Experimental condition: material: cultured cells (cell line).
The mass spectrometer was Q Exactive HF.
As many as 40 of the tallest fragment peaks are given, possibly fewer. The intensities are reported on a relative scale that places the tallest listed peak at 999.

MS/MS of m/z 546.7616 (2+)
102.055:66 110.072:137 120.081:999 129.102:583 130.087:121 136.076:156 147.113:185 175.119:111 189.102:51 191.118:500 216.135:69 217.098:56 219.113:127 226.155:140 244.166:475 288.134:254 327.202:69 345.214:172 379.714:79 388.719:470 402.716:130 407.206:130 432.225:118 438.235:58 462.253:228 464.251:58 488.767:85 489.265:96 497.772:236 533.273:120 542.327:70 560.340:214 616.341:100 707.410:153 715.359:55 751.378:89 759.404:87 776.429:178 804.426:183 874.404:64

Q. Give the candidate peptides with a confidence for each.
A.
- AFS(ph)FSKTPK [0.99]

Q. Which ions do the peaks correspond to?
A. 120.081: imm(F) | 129.102: y1-H2O | 130.087: y1-NH3 | 147.113: y1 | 191.118: a2 | 216.135: SK internal | 219.113: b2 | 226.155: y2-H2O | 244.166: y2 | 288.134: b3-H3PO4 | 327.202: y3-H2O | 345.214: y3 | 388.719: y7-H3PO4 2+ | 462.253: y8-H3PO4 2+ | 464.251: FSKT internal | 497.772: precursor-H3PO4 2+ | 542.327: y5-H2O | 560.340: y5 | 707.410: y6 | 751.378: b7-H3PO4 | 776.429: y7-H3PO4 | 874.404: y7

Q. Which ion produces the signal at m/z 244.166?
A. m/z 244.166 is assigned as y2, that is, the last 2 residues (PK), charge 1+.

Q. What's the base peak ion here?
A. m/z 120.081 = imm(F); the immonium ion of phenylalanine.